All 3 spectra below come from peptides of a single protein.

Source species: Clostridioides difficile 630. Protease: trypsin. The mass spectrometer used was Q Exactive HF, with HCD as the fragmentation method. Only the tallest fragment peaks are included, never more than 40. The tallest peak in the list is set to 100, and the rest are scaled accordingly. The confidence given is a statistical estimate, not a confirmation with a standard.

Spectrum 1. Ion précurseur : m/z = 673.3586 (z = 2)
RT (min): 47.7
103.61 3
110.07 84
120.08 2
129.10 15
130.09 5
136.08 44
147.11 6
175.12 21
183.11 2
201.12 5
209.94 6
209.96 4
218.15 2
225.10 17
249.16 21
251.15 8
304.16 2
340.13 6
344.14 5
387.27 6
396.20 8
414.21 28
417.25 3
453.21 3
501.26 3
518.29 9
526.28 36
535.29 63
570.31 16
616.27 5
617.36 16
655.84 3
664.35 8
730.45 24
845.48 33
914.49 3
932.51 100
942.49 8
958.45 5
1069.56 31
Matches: {"YLHSDIVTLER": "near certain, 99%"}
Peak labels: 110.07 is Imm-H, 136.08 is Imm-Y, 175.12 is y1+, 183.11 is VT-H2O internal, 201.12 is VT internal, 225.10 is HS internal, 249.16 is a2+, 251.15 is LH internal, 304.16 is y2+, 340.13 is HSD internal, 396.20 is b3-H2O+, 414.21 is b3+, 417.25 is y3+, 453.21 is LHSD internal, 518.29 is y4+, 526.28 is y9-H2O++, 535.29 is y9++, 616.27 is b5+, 617.36 is y5+, 664.35 is parent-H2O++, 730.45 is y6+, 845.48 is y7+, 914.49 is y8-H2O+, 932.51 is y8+, 1069.56 is y9+

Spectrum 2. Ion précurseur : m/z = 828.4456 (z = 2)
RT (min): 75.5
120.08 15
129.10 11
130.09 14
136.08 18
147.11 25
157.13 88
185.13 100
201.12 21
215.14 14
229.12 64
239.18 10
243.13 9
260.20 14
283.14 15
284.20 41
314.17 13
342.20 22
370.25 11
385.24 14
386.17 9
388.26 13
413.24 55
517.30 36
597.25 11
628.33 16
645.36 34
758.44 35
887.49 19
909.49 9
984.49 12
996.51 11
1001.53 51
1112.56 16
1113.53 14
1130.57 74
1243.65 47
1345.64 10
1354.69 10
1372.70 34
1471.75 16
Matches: {"AIVEIENELQEQIK": "near certain, 99%"}
Peak labels: 129.10 is y1-H2O+, 130.09 is y1-NH3+, 147.11 is y1+, 157.13 is a2+, 185.13 is b2+, 201.12 is VE-CO internal, 215.14 is EI-CO internal, 229.12 is VE internal, 243.13 is EI internal, 260.20 is y2+, 284.20 is b3+, 342.20 is IVE internal, 370.25 is y3-H2O+, 385.24 is a4+, 386.17 is QEQ internal, 388.26 is y3+, 413.24 is b4+, 517.30 is y4+, 628.33 is y5-NH3+, 645.36 is y5+, 758.44 is y6+, 887.49 is y7+, 1001.53 is y8+, 1112.56 is y9-H2O+, 1130.57 is y9+, 1243.65 is y10+, 1354.69 is y11-H2O+, 1372.70 is y11+

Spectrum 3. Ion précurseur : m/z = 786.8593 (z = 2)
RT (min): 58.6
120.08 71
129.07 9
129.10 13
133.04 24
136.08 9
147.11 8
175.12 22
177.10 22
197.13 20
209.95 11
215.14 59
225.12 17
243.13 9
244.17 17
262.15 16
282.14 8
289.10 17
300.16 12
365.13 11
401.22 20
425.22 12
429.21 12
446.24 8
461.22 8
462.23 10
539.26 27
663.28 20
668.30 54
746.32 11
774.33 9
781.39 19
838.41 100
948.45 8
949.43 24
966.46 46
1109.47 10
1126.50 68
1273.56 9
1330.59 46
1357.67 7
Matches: {"EIGFC[Carbamidomethyl]QGIENYSR": "near certain, 99%"}
Peak labels: 120.08 is Imm-F, 133.04 is Imm-C(cam), 136.08 is Imm-Y, 175.12 is y1+, 215.14 is a2+, 225.12 is b2-H2O+, 243.13 is b2+, 262.15 is y2+, 282.14 is b3-H2O+, 289.10 is C[Carbamidomethyl]Q internal, 300.16 is b3+, 365.13 is GFC[Carbamidomethyl] internal, 425.22 is y3+, 429.21 is b4-H2O+, 539.26 is y4+, 668.30 is y5+, 774.33 is b7-H2O+, 781.39 is y6+, 838.41 is y7+, 948.45 is y8-H2O+, 949.43 is y8-NH3+, 966.46 is y8+, 1109.47 is y9-NH3+, 1126.50 is y9+, 1273.56 is y10+, 1330.59 is y11+

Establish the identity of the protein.
UvrABC system protein B (uvrB, Q180R0).

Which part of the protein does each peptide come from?
AIVEIENELQEQIK (257-270), EIGFCQGIENYSR (297-309), YLHSDIVTLER (472-482).

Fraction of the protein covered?
Coverage by residue: 38 of 656 (6%).